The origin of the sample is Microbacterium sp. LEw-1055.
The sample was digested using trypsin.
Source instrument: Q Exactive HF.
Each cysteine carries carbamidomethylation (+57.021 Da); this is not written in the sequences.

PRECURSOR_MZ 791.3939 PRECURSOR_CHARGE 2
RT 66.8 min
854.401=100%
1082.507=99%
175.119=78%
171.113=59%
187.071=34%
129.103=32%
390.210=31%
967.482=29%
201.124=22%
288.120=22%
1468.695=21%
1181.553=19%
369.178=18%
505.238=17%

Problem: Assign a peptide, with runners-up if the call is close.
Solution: IGETVDISYVDQSR (firm)

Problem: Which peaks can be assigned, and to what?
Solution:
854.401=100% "y7"
1082.507=99% "y9"
175.119=78% "y1"
171.113=59% "b2"
187.071=34% "GE internal"
129.103=32% "none"
390.210=31% "y3"
967.482=29% "y8"
201.124=22% "TV internal"
288.120=22% "GET internal"
1468.695=21% "y13"
1181.553=19% "none"
369.178=18% "none"
505.238=17% "y4"

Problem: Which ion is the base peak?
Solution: The peak at m/z 854.401 is the ion y7, which here means the last 7 residues (SYVDQSR), charge 1+.

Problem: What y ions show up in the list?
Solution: y1, y3, y4, y7, y8, y9 and y13.

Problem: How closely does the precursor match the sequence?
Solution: The calculated m/z is 791.3914, so the error is +3.2 ppm.

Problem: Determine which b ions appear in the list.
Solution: b2.